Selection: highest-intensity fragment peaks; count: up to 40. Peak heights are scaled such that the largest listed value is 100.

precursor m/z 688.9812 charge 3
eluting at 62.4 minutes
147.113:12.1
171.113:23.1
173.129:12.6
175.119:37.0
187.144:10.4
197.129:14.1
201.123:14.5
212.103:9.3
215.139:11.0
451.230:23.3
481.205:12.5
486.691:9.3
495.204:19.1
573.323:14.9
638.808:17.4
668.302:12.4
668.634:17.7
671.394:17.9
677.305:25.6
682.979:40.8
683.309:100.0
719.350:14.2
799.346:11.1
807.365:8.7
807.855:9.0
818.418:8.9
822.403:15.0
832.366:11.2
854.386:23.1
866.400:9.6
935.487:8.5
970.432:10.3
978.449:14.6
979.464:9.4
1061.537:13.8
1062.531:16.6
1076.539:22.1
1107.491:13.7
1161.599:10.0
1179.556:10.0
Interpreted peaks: {"y1+": 175.119, "y3+": 451.230, "y7+": 866.400, "y9+": 1076.539, "y15++": 854.386, "b8+": 822.403, "b2-H2O+": 212.103, "p-H2O+++": 682.979, "p-NH3+++": 683.309, "LT-CO internal": 187.144, "LT-H2O internal": 197.129, "LT internal": 215.139}
Interpretation: QTQPAQAPEPLTQADFER + a calcium ion in place of two protons (+37.947 Da) (site open)
Estimated probability: 0.40
Runners-up: something unlisted 0.60
Precursor neutral mass: 2063.922 Da

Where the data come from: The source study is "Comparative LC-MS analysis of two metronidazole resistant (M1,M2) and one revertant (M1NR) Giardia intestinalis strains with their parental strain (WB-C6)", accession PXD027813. The sample originates from Giardia lamblia ATCC 50803. Experimental condition: material: trophozoite cells; medium: TYI-S-33; strain: WB-C6; genotype: parental, metronidazole sensitive. Proteins were digested with trypsin. Acquisition: HCD on Q Exactive Plus.